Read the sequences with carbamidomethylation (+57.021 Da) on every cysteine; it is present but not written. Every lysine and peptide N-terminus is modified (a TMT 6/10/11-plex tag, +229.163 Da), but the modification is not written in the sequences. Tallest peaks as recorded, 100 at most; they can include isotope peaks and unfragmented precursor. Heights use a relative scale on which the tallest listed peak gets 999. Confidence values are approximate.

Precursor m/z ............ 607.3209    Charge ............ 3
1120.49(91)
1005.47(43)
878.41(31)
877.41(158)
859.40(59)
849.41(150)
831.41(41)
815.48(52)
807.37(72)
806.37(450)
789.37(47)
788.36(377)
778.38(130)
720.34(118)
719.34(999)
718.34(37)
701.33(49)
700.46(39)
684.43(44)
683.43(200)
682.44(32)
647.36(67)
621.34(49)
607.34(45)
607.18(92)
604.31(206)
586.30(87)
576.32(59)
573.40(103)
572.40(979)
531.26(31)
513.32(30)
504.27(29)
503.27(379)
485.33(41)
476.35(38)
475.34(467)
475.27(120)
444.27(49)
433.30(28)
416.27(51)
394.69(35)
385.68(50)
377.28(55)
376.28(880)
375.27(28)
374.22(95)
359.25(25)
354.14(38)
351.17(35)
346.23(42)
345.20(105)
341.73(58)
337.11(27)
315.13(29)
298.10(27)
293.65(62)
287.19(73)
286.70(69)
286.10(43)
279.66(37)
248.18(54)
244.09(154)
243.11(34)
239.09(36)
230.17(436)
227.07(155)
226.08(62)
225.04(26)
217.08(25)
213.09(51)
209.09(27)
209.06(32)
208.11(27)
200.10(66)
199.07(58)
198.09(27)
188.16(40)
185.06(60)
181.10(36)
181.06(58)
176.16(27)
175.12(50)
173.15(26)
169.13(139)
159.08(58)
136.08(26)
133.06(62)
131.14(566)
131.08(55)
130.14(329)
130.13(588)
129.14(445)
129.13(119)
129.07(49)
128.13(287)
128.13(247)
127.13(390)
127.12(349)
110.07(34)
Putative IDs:
1. GSETDSAQDQPVK, probability 0.99
Modifications: only the fixed ones
Elemental formula: C70[13C]8H128N18[15N]2O29
Bond coverage: 12 of 12
Neutral mass: 1818.941 Da
Peak labels:
  719.34 b5
  572.40 y3
  376.28 y1
  130.13 reporter ion
  131.14 reporter ion
  475.34 y2
  806.37 b6
  129.14 reporter ion
  230.17 tag ion
  127.13 reporter ion
  503.27 b3
  788.36 b6-18
  127.12 reporter ion
  130.14 reporter ion
  128.13 reporter ion
  128.13 reporter ion
  604.31 b4
  683.43 y4-17
  877.41 b7
  244.09 int. QD
  849.41 a7
  778.38 a6
  475.27 a3
  129.13 reporter ion
  720.34 b5+i
  573.40 y3+i
  374.22 b2
  1120.49 b9
  586.30 b4-18
  287.19 b1
  807.37 b6+i
  286.70 y3^2
  200.10 int. AQ
  576.32 a4
  859.40 b7-18
  199.07 int. SE-18
  159.08 int. SA
  377.28 y1+i
  131.08 int. SA-28
  815.48 y5
  701.33 b5-18
  789.37 b6-18+i
  684.43 y4-17+i
  1005.47 b8
  346.23 a2
  700.46 y4
  476.35 y2+i
  682.44 y4-18
  878.41 b7+i
  504.27 b3+i
  315.13 int. AQD
  217.08 int. SE
  359.25 y1-17

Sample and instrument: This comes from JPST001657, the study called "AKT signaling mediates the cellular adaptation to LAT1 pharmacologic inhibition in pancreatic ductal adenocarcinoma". Species: Homo sapiens. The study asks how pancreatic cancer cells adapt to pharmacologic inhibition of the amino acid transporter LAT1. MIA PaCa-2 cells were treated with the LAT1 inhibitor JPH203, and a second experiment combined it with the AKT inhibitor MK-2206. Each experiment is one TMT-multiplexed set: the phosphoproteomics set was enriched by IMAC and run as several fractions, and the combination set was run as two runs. Digestion protease: trypsin. These spectra were measured on Q Exactive.